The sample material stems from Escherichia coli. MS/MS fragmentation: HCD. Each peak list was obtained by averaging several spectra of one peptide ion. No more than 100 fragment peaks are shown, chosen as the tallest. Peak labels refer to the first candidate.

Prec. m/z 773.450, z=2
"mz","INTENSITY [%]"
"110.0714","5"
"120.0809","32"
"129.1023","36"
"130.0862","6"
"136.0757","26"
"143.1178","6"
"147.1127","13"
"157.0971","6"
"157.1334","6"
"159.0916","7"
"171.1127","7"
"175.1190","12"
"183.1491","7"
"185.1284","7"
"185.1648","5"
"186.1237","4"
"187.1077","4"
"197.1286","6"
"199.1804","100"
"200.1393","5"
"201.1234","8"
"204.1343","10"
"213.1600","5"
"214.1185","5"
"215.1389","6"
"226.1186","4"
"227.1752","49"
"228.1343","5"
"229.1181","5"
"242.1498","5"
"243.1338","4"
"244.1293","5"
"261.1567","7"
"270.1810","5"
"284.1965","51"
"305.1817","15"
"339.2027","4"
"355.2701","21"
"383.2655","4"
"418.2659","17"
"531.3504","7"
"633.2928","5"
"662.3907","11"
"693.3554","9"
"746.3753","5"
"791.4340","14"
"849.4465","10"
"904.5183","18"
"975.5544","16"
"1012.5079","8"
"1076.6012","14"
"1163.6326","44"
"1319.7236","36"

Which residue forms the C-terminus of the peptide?
Residue: lysine (K).

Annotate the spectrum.
147.1127 y1 +K | 204.1343 y2 +G | 305.1817 y3 +T | 418.2659 y4 +L | 531.3504 y5 +I | 662.3907 y6 +M | 791.4340 y7 +E | 904.5183 y8 +L | 975.5544 y9 +A | 1076.6012 y10 +T | 1163.6326 y11 +S | 1319.7236 y13 +GV | 227.1752 b2 +LI | 284.1965 b3 +G | 383.2655 b4 +V | 129.1023 y1-H2O | 130.0862 y1-NH3 | 186.1237 y2-H2O | 187.1077 y2-NH3 | 199.1804 a2 | 355.2701 a4 | 143.1178 int IG-CO | 157.0971 int GV | 157.1334 int AL-CO | 171.1127 int IG | 185.1284 int AL | 197.1286 int LT-H2O | 215.1389 int LT | 226.1186 int GVS-H2O | 243.1338 int LE | 244.1293 int GVS | 270.1810 int IGV

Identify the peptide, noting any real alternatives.
LIGVSTALEMILTGK (99%)

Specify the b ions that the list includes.
b2, b3 and b4.

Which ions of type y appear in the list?
y1, y2, y3, y4, y5, y6, y7, y8, y9, y10, y11 and y13.